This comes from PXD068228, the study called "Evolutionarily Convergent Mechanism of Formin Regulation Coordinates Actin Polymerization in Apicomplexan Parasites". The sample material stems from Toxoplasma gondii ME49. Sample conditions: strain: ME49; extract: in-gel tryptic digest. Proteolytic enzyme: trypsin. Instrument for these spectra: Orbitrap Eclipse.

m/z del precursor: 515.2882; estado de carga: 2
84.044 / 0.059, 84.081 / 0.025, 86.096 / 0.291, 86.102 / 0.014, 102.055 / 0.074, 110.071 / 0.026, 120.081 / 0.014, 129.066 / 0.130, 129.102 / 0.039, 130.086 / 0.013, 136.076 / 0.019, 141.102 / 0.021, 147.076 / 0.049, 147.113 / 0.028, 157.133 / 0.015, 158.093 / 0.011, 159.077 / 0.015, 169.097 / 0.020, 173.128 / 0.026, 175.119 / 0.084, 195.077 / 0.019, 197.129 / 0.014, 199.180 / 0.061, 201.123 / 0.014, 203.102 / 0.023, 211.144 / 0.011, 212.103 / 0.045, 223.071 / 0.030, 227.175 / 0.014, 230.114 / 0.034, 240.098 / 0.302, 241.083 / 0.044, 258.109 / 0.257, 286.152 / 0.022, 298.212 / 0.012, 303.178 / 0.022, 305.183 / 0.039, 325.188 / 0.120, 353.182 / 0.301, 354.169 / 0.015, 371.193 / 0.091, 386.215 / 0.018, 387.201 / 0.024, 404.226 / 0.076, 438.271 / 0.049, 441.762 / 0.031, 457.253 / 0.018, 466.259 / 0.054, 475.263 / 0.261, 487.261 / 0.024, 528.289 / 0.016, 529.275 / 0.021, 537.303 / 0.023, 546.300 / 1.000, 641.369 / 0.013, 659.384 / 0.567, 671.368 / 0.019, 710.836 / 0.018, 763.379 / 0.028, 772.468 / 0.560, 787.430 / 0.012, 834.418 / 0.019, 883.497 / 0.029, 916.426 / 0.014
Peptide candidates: {"EQLIAATQR": "99%"}
Modifications: none; Calculated mass: 1028.5615 Da; Bond coverage: 7 of 8; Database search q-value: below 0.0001; Organism: Toxoplasma gondii; Neutral mass: 1028.562 Da; Stretches of unproven order: E1-Q2
Peak annotations: immonium E-H2O (84.044), immonium L/I (86.096), a1 (102.055), y1-NH3 (158.093), y1 (175.119), int LI-CO (199.180), int LI (227.175), a2 (230.114), b2-H2O (240.098), b2-NH3 (241.083), b2 (258.109), y2-NH3 (286.152), int LIA (298.212), y2 (303.178), b3-H2O (353.182), b3-NH3 (354.169), b3 (371.193), y3-H2O (386.215), y3-NH3 (387.201), y3 (404.226), y8-H2O^2+ (441.762), y4-H2O (457.253), y4 (475.263), y5-H2O (528.289), y5-NH3 (529.275), b5-H2O (537.303), y5 (546.300), y6-H2O (641.369), y6 (659.384), y7 (772.468), y8-NH3 (883.497)